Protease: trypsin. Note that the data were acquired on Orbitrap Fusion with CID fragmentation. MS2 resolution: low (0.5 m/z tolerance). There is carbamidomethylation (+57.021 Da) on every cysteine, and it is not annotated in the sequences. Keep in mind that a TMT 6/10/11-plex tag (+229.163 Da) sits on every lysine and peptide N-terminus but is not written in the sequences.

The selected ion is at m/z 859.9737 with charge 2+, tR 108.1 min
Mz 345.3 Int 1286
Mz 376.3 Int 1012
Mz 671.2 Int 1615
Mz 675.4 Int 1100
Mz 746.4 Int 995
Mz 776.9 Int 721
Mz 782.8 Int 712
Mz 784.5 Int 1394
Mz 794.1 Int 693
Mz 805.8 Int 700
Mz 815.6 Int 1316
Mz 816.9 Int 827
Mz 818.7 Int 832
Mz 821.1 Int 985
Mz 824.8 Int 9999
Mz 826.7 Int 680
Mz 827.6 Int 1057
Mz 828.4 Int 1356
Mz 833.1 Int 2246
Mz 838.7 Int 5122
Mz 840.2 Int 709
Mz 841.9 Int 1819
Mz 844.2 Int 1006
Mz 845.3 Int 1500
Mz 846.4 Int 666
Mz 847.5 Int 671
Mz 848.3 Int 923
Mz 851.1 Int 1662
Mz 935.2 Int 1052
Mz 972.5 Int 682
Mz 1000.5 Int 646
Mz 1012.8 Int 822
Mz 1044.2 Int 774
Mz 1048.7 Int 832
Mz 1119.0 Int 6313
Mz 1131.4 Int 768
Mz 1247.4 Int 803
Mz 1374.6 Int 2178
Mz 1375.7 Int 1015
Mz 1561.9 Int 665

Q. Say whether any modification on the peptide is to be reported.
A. No, none.

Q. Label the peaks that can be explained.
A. 345.3: y3 +IGR; 848.3: y7; 935.2: y8 +S; 1048.7: y9 +I; 1247.4: y11 +AQ; 671.2: b4; 784.5: b5 +I; 1131.4: b8 +SFI; 1374.6: b10 +QD; 1000.5: b7-H2O; 851.1: precursor-H2O++

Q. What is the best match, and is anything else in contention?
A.
1. NQAQISFIQDIGR [99%]

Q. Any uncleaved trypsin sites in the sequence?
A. None.

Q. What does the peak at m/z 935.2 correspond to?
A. m/z 935.2 is labelled y8, which refers to the last 8 residues (SFIQDIGR), charge 1+.

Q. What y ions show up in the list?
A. y3, y7, y8, y9 and y11.

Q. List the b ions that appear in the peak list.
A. b4, b5, b8 and b10.